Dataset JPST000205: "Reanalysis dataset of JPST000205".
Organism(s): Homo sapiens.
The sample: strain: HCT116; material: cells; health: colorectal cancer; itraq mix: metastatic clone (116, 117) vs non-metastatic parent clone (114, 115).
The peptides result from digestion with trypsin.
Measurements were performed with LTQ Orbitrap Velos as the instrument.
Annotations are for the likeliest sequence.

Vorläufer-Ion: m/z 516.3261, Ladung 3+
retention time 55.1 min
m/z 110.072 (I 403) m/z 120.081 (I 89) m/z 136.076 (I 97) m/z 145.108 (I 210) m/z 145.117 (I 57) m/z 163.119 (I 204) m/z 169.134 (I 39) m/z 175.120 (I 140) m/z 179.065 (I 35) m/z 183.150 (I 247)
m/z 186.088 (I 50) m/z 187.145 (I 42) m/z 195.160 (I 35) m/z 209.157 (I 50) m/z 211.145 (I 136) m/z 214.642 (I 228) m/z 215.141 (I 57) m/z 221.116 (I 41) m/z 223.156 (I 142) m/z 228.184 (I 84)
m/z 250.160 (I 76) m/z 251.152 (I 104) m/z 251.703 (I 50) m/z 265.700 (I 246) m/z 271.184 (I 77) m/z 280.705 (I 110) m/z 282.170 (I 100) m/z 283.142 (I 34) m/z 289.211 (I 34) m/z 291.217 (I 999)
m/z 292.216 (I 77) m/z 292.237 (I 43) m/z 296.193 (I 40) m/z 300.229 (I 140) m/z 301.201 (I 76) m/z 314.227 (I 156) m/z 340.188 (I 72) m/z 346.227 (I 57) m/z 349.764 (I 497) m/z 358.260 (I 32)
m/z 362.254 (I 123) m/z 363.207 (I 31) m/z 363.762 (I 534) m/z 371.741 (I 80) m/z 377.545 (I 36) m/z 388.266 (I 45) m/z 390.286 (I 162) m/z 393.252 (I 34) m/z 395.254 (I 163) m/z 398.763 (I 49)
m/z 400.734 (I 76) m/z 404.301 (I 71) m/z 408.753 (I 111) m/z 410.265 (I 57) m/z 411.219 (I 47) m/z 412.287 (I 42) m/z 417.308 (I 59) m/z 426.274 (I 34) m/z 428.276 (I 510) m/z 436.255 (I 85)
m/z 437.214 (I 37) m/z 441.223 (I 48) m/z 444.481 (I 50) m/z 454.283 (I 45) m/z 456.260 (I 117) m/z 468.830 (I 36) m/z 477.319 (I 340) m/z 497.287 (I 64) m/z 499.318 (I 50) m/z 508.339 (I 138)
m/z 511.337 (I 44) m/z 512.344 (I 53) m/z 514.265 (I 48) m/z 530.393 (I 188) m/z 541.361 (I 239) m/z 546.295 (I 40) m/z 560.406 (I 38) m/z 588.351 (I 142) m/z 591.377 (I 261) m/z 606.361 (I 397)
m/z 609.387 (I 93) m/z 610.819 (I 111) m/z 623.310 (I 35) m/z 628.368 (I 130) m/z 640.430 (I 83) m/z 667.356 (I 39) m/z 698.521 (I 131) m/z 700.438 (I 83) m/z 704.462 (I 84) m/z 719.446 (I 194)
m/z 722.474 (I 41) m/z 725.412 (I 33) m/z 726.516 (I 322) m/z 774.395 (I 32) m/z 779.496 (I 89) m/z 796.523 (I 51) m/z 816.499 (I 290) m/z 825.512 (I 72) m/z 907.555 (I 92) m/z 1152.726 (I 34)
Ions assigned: {"y1 +K[+144.1021]": 291.22, "y2 +H": 428.28, "y2++": 214.64, "y3 +I": 541.36, "y3++": 271.18, "y4 +V": 640.43, "y6 +GQ": 825.51, "y9 +ITL": 1152.73, "b1 +[+144.1021]-H": 282.17, "b2 +I": 395.25, "b3 +I": 508.34, "b4 +T": 609.39, "b5 +L": 722.47, "b6 +G": 779.50, "b7 +Q": 907.56, "b7++": 454.28, "y2-H2O": 410.27, "b4-H2O": 591.38, "b4-H2O++": 296.19, "b5-H2O": 704.46, "H immonium": 110.07, "cleaved tag": 145.11, "y2++ iso1": 215.14, "y1 iso1": 292.22}
Interpretation: [+144.1021]-HIITLGQVIHK[+144.1021]
Match probability: 99%
Modified residues: an iTRAQ 4-plex tag on the N-terminus and an iTRAQ 4-plex tag on K11; Monoisotopic mass: 1545.9599 Da; Mass error: -2.2 ppm; Share of listed intensity explained: 34%; Cleavages seen: 10 of 10; Residues the ladder does not order: none